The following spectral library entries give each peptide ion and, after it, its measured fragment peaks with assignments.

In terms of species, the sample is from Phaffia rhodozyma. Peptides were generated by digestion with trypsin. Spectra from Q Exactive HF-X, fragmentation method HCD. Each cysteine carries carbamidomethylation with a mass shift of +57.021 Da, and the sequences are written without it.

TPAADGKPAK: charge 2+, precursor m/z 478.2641
115.0868   3% int AA-CO;
127.0867   2%;
129.1023   20% y1-H2O;
130.0863   5% y1-NH3;
141.1022   15% int PA-CO;
143.0815   3% int AA;
147.1127   10% y1;
153.1022   4%;
155.0815   4%;
169.0971   21% int PA;
171.1127   39% a2;
173.1284   2%;
181.0971   3% b2-H2O;
186.1236   7% int GK;
187.1076   2%;
199.1076   34% b2;
218.1497   4% y2;
226.1183   3%;
240.1341   7% int PAA;
252.1341   9% b3-H2O;
270.1446   21% b3;
283.1399   3%;
297.1919   6% y3-H2O;
301.1502   4% int DGK;
313.1862   2% a4;
315.1300   2% int AADG;
315.2024   36% y3;
323.1714   2% b4-H2O;
341.1817   7% b4;
343.6948   3% y7++;
354.1765   4%;
355.1607   7% int PAAD;
363.6927   3%;
372.1874   2% int ADGK;
379.2136   7% y8++;
405.2104   2% b9++;
414.2158   2%;
418.7345   13% y9-H2O++;
425.2147   3%;
427.7398   100% y9++;
442.2530   2%;
443.2247   6%;
443.2969   2% y4;
456.2091   5% b5;
456.2511   5%;
460.2540   2%;
469.2607   12% parent-H2O++;
482.3079   2%;
500.3189   21% y5;
540.2773   9% int PAADGK;
566.3399   4%;
597.3359   3% y6-H2O;
601.8596   2%;
611.3134   2%;
615.3456   25% y6;
629.3252   2%;
641.3245   4% b7;
668.3721   4% y7-H2O;
686.3828   45% y7;
708.3682   2%;
739.4102   4% y8-H2O;
757.4197   58% y8;
809.4139   3% b9;
854.4727   8% y9
Probability: 0.99

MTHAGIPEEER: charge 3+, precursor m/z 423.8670
110.0715   6% imm. H;
120.0809   5%;
127.0866   3%;
129.1023   12%;
130.0863   4%;
136.0756   3%;
141.1022   2%;
143.1178   6%;
147.1126   9%;
149.0232   2%;
156.0769   2%;
159.0762   2%;
171.1127   2%;
173.0920   4%;
173.1283   10%;
175.1189   10% y1;
187.1440   100%;
199.1079   3%;
201.1231   3%;
209.1031   2%;
213.1234   3%;
215.1389   19%;
216.9531   2%;
221.9609   2%;
227.1028   2%;
228.1336   4%;
239.1140   2%;
240.1344   3%;
257.1602   6%;
258.1446   21%;
266.1247   2%;
269.0919   2%;
275.1711   11%;
292.1549   5%;
301.1292   2%;
304.1603   4% y2;
321.1479   3% y5-H2O++;
327.2030   2%;
330.1530   15% y5++;
341.6976   2%;
357.2123   7%;
370.1534   2% b3;
374.2390   12%;
394.7548   6%;
414.2521   2%;
433.2044   7% y3;
456.2544   3%;
473.3091   4%;
486.5877   4%;
498.2119   7% b5;
541.3455   2%;
543.2878   10%;
544.2353   2% y4-H2O;
544.3432   5%;
562.2465   12% y4;
583.3024   2% a6;
603.3882   4%;
611.2953   3% b6;
628.3771   2%;
631.3768   49%;
647.3245   5%;
656.3715   4%;
659.2994   9% y5;
744.4595   2%
Probability: 0.99

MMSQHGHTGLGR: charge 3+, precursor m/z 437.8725
110.0715   100% imm. H;
115.0503   9%;
116.0708   15%;
120.0810   9%;
129.0657   10%;
129.1023   56%;
130.0864   17%;
136.0755   11%;
141.1021   10%;
142.0687   16%;
143.0816   15%;
147.1127   43%;
155.0928   10%;
156.0768   11%;
157.0973   11%;
159.1128   14%;
161.0921   61%;
171.0760   13%;
173.0923   10%;
173.1284   22%;
175.1189   62% y1;
185.0921   16%;
187.0900   51%;
189.0869   46%;
190.0716   10%;
195.0874   16%;
201.0867   9%;
201.1232   15%;
204.1341   10%;
216.0982   14%;
218.1501   11%;
235.0936   26% a2;
246.1812   82%;
298.0966   20%;
321.1723   17%;
324.1464   12%;
344.1869   99%;
373.2540   10%;
386.7505   15%;
400.7250   11%;
401.7174   14%;
402.2453   19% y4;
415.2333   12%;
416.2601   10%;
417.7199   49% y8++;
424.1816   9%;
428.2318   12%;
442.1930   71%;
473.2396   9% y9-NH3++;
503.2894   27% y5;
511.3183   17%;
525.2652   40% y10++;
577.3096   27%;
581.7803   12% y11-H2O++;
590.3149   42%;
590.7856   32% y11++;
604.2841   19%;
612.3615   13%;
640.3520   20% y6;
660.3304   20%;
687.3669   98%;
697.3745   43% y7;
737.3400   46%;
834.4343   18% y8
Probability: 0.99